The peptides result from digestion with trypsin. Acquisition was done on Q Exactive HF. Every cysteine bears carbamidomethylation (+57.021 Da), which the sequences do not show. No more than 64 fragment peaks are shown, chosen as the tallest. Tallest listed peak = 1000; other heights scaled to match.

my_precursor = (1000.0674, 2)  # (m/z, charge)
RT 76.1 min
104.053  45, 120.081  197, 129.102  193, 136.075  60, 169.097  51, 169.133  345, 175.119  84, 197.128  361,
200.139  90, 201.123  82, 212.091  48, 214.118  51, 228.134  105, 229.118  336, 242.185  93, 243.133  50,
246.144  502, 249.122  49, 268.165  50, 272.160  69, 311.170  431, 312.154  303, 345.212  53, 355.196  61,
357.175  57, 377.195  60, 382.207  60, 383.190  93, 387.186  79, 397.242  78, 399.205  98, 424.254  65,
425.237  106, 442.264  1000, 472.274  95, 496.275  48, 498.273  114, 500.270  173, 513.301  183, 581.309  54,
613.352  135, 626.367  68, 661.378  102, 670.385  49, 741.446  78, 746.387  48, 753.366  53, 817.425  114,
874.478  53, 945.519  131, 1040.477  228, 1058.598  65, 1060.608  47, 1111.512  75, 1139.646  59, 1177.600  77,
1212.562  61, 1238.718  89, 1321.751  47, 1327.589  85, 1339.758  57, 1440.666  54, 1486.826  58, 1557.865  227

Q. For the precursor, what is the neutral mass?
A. The calculation (m/z − 1.00728) × 2 returns 1998.120 Da.

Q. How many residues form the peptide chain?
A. 19 residues in total.

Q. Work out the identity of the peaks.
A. 246.144: y2 +NL, 345.212: y3 +V, 442.264: y4 +P, 513.301: y5 +A, 229.118: b2 +VE, 387.186: b4 +TG, 500.270: b5 +I, 613.352: b6 +L, 741.446: b7 +K, 1139.646: b11, 1238.718: b12 +V, 1339.758: b13 +T, 670.385: b13^2, 1486.826: b14 +F, 1557.865: b15 +A, 228.134: y2-18, 424.254: y4-18, 425.237: y4-17, 496.275: y5-17, 312.154: b3-18, 1321.751: b13-18, 661.378: b13-18^2, 201.123: a2, 472.274: a5, 169.097: AP internal, 169.133: PV-28 internal, 197.128: PV internal, 214.118: VN internal, 242.185: LK internal, 249.122: TF internal, 268.165: APV internal, 272.160: TGI internal, 311.170: PVN internal, 382.207: APVN internal, 399.205: PGML internal, 498.273: PGMLV internal, 104.053: imm. M, 120.081: imm. F

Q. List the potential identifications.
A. VETGILKPGMLVTFAPVNL 0.99

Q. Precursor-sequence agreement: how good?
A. That is an error of -1.1 ppm, since the calculated m/z is 1000.0685.

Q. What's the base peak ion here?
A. Peak at m/z 442.264, assigned y4: the last 4 residues (PVNL), charge 1+.

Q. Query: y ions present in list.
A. y2, y3, y4 and y5.